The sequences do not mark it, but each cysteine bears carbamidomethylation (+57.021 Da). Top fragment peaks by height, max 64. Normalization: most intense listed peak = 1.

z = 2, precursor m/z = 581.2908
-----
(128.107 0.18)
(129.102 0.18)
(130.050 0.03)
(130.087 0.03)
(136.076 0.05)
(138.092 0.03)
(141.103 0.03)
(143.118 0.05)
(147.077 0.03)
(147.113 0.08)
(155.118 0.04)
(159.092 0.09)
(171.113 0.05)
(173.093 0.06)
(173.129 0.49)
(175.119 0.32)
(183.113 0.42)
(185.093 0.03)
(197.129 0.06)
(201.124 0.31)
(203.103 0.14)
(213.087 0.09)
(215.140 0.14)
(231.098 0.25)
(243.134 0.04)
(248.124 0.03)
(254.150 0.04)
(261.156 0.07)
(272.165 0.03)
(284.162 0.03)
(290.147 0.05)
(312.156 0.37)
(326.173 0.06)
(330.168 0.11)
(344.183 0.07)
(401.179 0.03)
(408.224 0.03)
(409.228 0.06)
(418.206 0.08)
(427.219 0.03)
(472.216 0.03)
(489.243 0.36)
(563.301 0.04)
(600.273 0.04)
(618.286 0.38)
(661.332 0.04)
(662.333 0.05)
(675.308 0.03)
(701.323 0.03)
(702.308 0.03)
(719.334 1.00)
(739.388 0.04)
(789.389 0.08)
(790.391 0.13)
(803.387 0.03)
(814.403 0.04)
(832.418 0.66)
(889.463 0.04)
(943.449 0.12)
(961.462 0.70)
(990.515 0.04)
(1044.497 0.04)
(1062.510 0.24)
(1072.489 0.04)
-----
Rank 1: VTELTEAQDR
Chance of being right: 99%
Lower-ranked matches: none
Chemical formula: C47H80N14O20 | Calculated monoisotopic mass: 1160.5673 Da | Precursor mass error: -0.2 ppm | Cleavages seen: 9 of 9 | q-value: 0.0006 | Measured neutral mass: 1160.567 Da | Order not shown by the fragments: none
Fragment annotation: 719.334 is y6 | 961.462 is y8 | 832.418 is y7 | 173.129 is a2 | 183.113 is b2-H2O | 618.286 is y5 | 312.156 is b3-H2O | 489.243 is y4 | 175.119 is y1 | 201.124 is b2 | 231.098 is int. TE | 1062.510 is y9 | 203.103 is int. TE-CO | 215.140 is int. LT | 943.449 is y8-H2O | 330.168 is b3 | 213.087 is int. TE-H2O | 418.206 is y3 | 344.183 is int. TEL | 197.129 is int. LT-H2O | 326.173 is int. TEL-H2O | 290.147 is y2 | 814.403 is y7-H2O | 243.134 is int. EL | 600.273 is y5-H2O | 1044.497 is y9-H2O | 401.179 is y3-NH3 | 702.308 is y6-NH3 | 472.216 is y4-NH3 | 701.323 is y6-H2O

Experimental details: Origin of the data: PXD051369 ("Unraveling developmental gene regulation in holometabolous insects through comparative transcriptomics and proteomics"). The origin of the sample is Bombyx mori. Sample conditions: material: whole animal; time: pupa, day 3 post-pupation; stage: pupa. Digestion enzyme: trypsin. Precursors were fragmented using HCD; instrument: Orbitrap Exploris 480.